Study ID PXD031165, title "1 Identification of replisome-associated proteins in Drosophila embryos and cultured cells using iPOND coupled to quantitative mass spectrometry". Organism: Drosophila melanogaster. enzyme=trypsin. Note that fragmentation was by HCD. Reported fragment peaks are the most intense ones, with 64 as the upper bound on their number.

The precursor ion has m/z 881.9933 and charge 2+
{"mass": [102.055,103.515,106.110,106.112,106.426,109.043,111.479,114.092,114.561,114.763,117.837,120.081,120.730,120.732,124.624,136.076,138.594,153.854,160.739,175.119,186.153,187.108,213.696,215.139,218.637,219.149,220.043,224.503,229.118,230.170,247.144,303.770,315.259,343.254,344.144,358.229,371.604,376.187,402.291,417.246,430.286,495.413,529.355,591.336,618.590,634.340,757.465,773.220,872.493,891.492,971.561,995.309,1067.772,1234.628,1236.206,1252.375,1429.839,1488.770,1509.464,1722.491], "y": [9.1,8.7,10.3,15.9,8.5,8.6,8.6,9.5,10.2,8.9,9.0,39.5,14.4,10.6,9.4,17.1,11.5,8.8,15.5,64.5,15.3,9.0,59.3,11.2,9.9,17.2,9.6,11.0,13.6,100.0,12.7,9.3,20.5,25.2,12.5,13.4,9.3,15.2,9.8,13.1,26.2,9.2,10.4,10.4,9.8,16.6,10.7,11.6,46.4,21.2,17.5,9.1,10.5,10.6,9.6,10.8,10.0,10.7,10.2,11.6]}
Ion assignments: 175.119 [y1], 417.246 [y3], 891.492 [y7], 1234.628 [y10], 343.254 [b1], 430.286 [b2], 529.355 [b3], 757.465 [b5], 872.493 [b6], 971.561 [b7], 315.259 [a1], 402.291 [a2], 344.144 [int LDD], 376.187 [int FVE], 102.055 [Imm-E], 120.081 [Imm-F], 230.170 [tag ion]
Top hit: [TMT6plex]-LSVLDDVFVELER
Certainty: 0.99
Modifications: a TMT 6/10/11-plex tag on the N-terminus
Chemical formula: C77[13C]4H132N17[15N]O25
Monoisotopic mass: 1761.9716 Da
Share of listed intensity explained: 46%
Cleavages seen: 8 of 12
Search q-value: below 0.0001
Species: Drosophila melanogaster
Neutral mass: 1761.972 Da
Order not shown by the fragments: L4-D5, F8-E10, L11-E12